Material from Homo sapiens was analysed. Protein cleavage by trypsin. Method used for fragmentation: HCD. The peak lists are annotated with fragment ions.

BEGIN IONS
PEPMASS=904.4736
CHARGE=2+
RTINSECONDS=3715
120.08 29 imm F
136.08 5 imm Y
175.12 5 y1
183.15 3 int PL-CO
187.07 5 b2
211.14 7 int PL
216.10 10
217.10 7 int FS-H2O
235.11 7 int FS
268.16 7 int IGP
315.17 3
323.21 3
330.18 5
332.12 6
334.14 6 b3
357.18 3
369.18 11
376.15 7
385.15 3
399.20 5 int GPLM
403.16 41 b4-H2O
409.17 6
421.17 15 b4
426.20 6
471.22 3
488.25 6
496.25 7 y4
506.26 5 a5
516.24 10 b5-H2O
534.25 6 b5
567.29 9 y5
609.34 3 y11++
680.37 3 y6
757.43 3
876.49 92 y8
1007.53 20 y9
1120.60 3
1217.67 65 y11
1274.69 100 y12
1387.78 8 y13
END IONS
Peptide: AN[Deamidated]FSIGPLMPVLAGTYR (secure)
Modifications: deamidation on N2 | Chemical formula: C83H130N20O23S | Calculated mass: 1806.9338 Da | Mass error: -0.7 ppm | Matched intensity: 86% | Bond coverage: 11 of 16 | Protein's organism: Homo sapiens | Neutral mass: 1806.933 Da | Stretches of unproven order: A1-N2, P7-L8, P10-V11, G14-Y16